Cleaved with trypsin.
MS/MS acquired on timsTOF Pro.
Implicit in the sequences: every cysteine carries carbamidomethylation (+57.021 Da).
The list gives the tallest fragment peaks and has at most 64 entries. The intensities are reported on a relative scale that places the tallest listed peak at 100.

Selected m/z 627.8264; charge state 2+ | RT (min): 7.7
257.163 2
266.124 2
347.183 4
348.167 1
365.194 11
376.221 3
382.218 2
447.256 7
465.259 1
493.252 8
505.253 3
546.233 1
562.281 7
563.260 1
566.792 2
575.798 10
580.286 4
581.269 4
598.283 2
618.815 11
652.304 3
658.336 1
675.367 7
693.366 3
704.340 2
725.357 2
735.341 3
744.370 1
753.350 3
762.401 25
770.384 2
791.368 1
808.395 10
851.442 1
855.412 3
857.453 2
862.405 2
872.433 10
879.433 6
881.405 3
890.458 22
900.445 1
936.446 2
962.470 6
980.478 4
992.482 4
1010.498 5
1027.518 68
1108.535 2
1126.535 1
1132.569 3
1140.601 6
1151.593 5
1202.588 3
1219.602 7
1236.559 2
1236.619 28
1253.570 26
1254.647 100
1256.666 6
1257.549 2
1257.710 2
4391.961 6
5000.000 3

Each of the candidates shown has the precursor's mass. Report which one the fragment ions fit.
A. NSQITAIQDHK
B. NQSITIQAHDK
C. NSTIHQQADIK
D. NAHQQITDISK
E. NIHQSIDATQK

NIHQSIDATQK (E). Totals of matched b and y ions: 2 for A, 3 for B, 2 for C, 2 for D and 17 for E.

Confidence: near certain
Fragment annotation:
mz,ion
257.16,y2-H2O
266.12,internal HQ
347.18,b6^2
348.17,b3-NH3
365.19,b3
376.22,y3
447.26,y4
465.26,a4
493.25,b4
505.25,y9-H2O^2
562.28,y5
563.26,b5-NH3
580.29,b5
618.82,prec-H2O^2
658.34,y6-NH3
675.37,y6
693.37,b6
762.40,y7
791.37,b7-NH3
808.40,b7
851.44,a8
862.41,b8-NH3
879.43,b8
890.46,y8
962.47,b9-H2O
980.48,b9
1010.50,y9-NH3
1027.52,y9
1108.54,b10
1140.60,y10
1254.65,prec